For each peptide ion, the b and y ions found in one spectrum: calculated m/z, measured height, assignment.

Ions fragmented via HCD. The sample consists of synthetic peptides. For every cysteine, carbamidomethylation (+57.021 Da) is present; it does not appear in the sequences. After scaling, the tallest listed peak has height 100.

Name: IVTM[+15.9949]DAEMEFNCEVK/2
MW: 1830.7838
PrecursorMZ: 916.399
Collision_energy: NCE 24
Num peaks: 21
147.113 14 y1
213.160 20 b2
246.181 7 y2
314.207 14 b3
535.254 11 y4
576.270 6 b5
647.307 8 b6
649.297 26 y5
759.799 19 y12^2
776.349 17 b7
796.366 34 y6
810.323 100 y13^2
907.390 50 b8
925.408 39 y7
1056.449 44 y8
1183.501 6 b10
1185.491 44 y9
1256.529 30 y10
1371.556 36 y11
1518.591 15 y12
1619.639 22 y13

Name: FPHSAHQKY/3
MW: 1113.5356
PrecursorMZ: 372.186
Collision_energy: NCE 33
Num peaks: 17
182.081 32 y1
245.128 33 b2
288.150 20 y4^2
310.176 55 y2
323.669 4 y5^2
367.185 19 y6^2
382.187 7 b3
435.714 100 y7^2
438.235 19 y3
467.238 3 b8^2
484.241 22 y8^2
540.257 12 b5
575.294 26 y4
646.331 13 y5
677.315 3 b6
733.363 46 y6
870.422 14 y7

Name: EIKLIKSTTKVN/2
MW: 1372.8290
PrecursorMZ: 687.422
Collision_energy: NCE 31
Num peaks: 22
133.061 23 y1
232.129 24 y2
243.134 10 b2
360.224 12 y3
371.229 19 b3
461.272 8 y4
484.313 44 b4
562.320 9 y5
566.358 63 y10^2
571.861 33 b10^2
597.397 28 b5
621.395 100 b11^2
622.900 22 y11^2
649.352 27 y6
725.492 6 b6
777.446 45 y7
812.524 4 b7
890.531 38 y8
1003.615 33 y9
1014.619 5 b9
1131.710 9 y10
1142.714 9 b10

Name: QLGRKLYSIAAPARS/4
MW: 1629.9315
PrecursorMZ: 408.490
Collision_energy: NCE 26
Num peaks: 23
106.050 1 y1
215.624 52 y4^2
242.150 2 b2
251.143 4 y5^2
262.151 1 y2
286.661 1 y6^2
299.171 1 b3
333.188 15 y3
343.203 3 y7^2
377.561 1 b10^3
430.241 100 y4
455.272 1 b4
457.270 2 b13^3
473.777 2 b8^2
501.278 19 y5
509.304 5 b14^3
530.319 4 b9^2
565.838 6 b10^2
572.315 8 y6
601.356 1 b11^2
696.452 1 b6
859.515 1 b7
946.547 1 b8